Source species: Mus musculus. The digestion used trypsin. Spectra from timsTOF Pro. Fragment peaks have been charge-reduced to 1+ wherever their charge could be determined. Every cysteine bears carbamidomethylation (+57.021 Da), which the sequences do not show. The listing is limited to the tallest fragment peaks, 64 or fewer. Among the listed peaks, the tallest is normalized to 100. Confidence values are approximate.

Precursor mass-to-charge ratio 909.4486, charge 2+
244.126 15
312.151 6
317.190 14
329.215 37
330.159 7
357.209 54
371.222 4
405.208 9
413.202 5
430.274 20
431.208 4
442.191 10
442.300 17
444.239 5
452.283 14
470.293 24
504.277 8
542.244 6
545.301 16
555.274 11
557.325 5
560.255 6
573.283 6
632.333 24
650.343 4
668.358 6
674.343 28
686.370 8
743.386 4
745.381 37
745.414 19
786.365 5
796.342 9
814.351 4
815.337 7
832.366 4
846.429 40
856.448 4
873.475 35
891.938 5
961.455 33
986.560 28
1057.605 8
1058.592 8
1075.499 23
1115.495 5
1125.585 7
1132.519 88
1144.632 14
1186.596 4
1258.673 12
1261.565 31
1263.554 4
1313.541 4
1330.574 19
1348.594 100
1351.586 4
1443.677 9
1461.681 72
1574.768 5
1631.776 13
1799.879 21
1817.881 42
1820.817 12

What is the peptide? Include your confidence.
SVGIISEGNDTAEDIAAR (confident, 99%)

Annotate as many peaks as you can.
b3 = 244.126, y3 = 317.190, a4 = 329.215, b4 = 357.209, y4 = 430.274, a5 = 442.300, b5-H2O = 452.283, b5 = 470.293, y5 = 545.301, b6 = 557.325, b7-H2O = 668.358, y6 = 674.343, b7 = 686.370, b8 = 743.386, y7 = 745.381, y8 = 846.429, y9 = 961.455, y10 = 1075.499, y11-NH3 = 1115.495, y11 = 1132.519, y12 = 1261.565, y13-H2O = 1330.574, y13 = 1348.594, y14-H2O = 1443.677, y14 = 1461.681, y15 = 1574.768, y16 = 1631.776, precursor = 1817.881